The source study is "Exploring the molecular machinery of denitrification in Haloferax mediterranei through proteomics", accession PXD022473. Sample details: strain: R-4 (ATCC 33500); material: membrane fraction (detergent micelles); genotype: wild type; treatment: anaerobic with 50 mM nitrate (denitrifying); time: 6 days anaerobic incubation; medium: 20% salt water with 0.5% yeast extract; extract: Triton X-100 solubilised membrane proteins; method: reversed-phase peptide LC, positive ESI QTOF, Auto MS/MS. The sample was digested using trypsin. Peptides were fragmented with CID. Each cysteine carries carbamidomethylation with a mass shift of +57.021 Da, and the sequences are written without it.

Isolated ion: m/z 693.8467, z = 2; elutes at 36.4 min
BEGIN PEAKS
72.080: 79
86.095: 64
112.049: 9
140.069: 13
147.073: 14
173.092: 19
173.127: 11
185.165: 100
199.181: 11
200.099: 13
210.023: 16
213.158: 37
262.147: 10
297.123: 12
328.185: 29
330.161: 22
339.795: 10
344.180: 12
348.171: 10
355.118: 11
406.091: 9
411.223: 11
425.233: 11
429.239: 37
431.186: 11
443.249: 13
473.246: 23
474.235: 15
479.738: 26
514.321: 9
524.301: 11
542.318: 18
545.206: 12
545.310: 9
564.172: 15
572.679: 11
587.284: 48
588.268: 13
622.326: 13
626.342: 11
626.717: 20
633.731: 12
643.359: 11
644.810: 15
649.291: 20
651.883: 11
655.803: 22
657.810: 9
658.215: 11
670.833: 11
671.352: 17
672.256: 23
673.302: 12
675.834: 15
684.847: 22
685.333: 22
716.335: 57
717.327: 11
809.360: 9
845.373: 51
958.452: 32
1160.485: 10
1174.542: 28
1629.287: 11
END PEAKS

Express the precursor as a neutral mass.
By the relation M = (m/z − 1.00728) × 2, M is 1385.679 Da.

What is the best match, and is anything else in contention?
VLDTLEENPNSR, probability 99%

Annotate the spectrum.
262.147,y2
473.246,y4
587.284,y5
716.335,y6
845.373,y7
958.452,y8
479.738,y8^2+
1174.542,y10
213.158,b2
328.185,b3
429.239,b4
542.318,b5
671.352,b6
411.223,b4-H2O
524.301,b5-H2O
185.165,a2
514.321,a5
684.847,precursor-H2O^2+
685.333,precursor-NH3^2+
344.180,int. TLE
443.249,int. LDTL
72.080,imm(V)
86.095,imm(L/I)

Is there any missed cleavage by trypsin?
It has none.

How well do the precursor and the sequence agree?
Referenced to the computed m/z of 693.8466, the error is +0.1 ppm.

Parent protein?
Thymidylate synthase (thyA, I3R8M3), residues 139 to 150.

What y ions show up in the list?
y2, y4, y5, y6, y7, y8 and y10.